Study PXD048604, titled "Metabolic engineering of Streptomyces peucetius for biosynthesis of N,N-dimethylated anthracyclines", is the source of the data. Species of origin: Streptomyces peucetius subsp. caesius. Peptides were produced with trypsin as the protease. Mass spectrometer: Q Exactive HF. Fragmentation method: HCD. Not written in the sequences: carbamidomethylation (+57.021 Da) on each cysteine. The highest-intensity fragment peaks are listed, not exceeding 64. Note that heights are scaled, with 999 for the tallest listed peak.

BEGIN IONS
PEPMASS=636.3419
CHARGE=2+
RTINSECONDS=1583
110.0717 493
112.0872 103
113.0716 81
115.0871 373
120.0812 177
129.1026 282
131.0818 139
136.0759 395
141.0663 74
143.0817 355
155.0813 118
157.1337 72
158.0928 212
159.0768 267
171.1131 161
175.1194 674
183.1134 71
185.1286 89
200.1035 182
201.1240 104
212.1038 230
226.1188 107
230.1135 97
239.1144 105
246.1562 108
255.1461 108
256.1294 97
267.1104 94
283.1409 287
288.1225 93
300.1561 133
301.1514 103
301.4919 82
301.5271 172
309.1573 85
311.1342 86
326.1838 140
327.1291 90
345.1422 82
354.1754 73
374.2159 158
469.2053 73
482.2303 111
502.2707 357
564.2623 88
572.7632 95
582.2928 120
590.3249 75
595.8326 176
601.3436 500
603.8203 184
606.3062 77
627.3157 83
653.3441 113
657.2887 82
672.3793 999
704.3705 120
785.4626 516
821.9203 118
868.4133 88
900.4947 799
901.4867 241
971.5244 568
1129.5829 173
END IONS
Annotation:
* 175.1194 = y1 +R
* 246.1562 = y2 +A
* 374.2159 = y3 +Q
* 502.2707 = y4 +Q
* 601.3436 = y5 +V
* 672.3793 = y6 +A
* 785.4626 = y7 +L
* 900.4947 = y8 +D
* 971.5244 = y9 +A
* 143.0817 = b2 +AA
* 200.1035 = b3 +G
* 301.1514 = b4 +T
* 158.0928 = y1-NH3
* 283.1409 = b4-H2O
* 354.1754 = b5-H2O
* 469.2053 = b6-H2O
* 582.2928 = b7-H2O
* 115.0871 = a2
* 131.0818 = int GT-CO
* 141.0663 = int GT-H2O
* 157.1337 = int LA-CO
* 159.0768 = int GT
* 171.1131 = int AV
* 185.1286 = int LA
* 212.1038 = int AGT-H2O
* 230.1135 = int AGT
* 300.1561 = int ADL
* 345.1422 = int GTAD
* 112.0872 = imm(R-NH3)
Suggested sequence: AAGTADLAVQQAR (prob. 99%)
Elemental formula: C52H90N18O19; Precursor error: +4.9 ppm; Matched intensity: 62%; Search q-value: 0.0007; Organism: Streptomyces peucetius; Neutral mass: 1270.669 Da; Order not shown by the fragments: none